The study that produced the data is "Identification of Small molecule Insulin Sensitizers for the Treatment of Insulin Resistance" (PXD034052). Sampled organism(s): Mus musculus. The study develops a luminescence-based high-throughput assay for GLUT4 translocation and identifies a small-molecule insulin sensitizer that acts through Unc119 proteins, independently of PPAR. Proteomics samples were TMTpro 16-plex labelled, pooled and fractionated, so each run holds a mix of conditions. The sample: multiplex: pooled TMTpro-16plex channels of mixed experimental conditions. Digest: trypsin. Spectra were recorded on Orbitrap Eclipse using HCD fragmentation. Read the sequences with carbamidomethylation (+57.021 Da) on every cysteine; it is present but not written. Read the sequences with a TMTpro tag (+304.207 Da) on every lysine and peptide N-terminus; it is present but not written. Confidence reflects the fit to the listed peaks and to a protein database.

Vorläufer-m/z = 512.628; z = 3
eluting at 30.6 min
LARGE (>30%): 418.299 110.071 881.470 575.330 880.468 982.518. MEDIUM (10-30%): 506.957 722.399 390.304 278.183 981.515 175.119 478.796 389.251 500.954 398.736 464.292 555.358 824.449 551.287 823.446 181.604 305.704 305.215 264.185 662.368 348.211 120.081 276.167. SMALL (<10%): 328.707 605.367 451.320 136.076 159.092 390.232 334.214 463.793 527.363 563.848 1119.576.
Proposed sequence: LHTGTFWLTR
Estimated probability: 99%
Modifications: only the fixed ones | Calculated monoisotopic mass: 1534.8581 Da | Matched intensity: 63% | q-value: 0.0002 | Protein match: Lipase maturation factor 1 (Lmf1, Q3U3R4) | Organism: Mus musculus | Precursor neutral mass: 1534.862 Da
Annotation: 110.071 imm(H), 120.081 imm(F), 159.092 imm(W), 175.119 y1, 276.167 y2, 278.183 b2++, 305.215 tag ion, 328.707 b3++, 348.211 b4-H2O++, 389.251 y3, 390.304 a1, 398.736 b5-H2O++, 418.299 b1, 527.363 a2, 555.358 b2, 575.330 y4, 722.399 y5, 823.446 y6, 824.449 y6 isotope, 880.468 y7, 981.515 y8